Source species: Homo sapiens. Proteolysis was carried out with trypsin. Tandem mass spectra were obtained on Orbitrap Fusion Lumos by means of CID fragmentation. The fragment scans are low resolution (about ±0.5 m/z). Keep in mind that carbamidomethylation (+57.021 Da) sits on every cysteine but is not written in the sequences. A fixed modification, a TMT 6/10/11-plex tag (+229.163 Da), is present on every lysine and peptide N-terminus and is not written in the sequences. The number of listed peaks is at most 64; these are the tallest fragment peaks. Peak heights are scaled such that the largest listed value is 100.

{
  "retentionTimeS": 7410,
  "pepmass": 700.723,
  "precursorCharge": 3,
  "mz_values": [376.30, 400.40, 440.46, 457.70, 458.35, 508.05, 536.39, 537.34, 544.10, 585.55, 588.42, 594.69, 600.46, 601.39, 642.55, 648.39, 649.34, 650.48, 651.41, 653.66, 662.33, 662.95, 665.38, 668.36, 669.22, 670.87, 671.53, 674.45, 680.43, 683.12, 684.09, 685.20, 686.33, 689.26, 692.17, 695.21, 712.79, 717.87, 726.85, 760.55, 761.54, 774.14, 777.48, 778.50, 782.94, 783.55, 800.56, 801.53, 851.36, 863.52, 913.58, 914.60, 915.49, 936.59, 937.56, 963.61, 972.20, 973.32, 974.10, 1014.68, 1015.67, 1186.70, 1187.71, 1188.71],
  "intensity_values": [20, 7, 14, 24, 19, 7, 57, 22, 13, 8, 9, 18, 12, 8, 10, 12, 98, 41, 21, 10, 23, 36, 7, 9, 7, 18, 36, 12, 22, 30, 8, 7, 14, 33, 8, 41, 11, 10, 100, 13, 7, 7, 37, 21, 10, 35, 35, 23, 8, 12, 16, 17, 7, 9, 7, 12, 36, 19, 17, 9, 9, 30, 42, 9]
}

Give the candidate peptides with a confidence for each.
GITVAELTGDHQLCK (99%)

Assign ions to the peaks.
- y1, 376.30
- b2, 400.40
- b8 2+, 508.05
- y2, 536.39
- y2 isotope, 537.34
- y7 2+, 544.10
- y8 2+, 594.69
- b4, 600.46
- y3, 649.34
- y3 isotope, 650.48
- b11 2+, 662.33
- b5, 671.53
- b12 2+, 726.85
- b13-H2O 2+, 774.14
- y4, 777.48
- y4 isotope, 778.50
- b13 2+, 782.94
- b6 or y12 2+, 800.56
- b7, 913.58
- y5, 914.60
- y5 isotope, 915.49
- b8, 1014.68
- b10, 1186.70
- y8, 1187.71
- y8 isotope, 1188.71

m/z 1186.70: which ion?
The identity of the m/z 1186.70 peak is b10: the first 10 residues (GITVAELTGD), charge 1+.